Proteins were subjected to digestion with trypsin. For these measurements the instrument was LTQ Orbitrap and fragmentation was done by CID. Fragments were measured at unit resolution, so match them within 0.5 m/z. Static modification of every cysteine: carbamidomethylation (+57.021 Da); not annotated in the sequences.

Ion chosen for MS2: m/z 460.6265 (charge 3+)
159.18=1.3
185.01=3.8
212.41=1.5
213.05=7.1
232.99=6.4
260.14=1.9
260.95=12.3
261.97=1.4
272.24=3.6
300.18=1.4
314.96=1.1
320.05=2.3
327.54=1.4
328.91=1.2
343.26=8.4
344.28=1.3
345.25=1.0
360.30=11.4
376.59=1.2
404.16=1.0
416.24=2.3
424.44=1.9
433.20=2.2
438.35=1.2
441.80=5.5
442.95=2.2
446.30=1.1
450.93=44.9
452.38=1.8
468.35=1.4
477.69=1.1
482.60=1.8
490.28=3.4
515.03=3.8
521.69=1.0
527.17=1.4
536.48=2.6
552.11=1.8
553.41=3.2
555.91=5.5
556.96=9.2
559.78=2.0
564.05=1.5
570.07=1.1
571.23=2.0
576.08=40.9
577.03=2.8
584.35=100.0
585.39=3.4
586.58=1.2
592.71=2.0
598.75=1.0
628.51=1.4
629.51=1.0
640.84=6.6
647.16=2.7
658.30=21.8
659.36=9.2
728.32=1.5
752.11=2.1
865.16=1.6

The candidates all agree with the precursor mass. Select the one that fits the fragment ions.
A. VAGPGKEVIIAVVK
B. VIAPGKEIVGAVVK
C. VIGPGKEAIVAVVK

Choice C (VIGPGKEAIVAVVK). Matched b and y ion counts: 6 for A, 8 for B and 16 for C.

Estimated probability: 99%
Fragment matches:
| m/z | ion |
|---|---|
| 185.01 | a2 |
| 213.05 | b2 |
| 416.24 | y4 |
| 433.20 | b9++ |
| 555.91 | y11++ |
| 584.35 | y12++ |
| 640.84 | y13++ |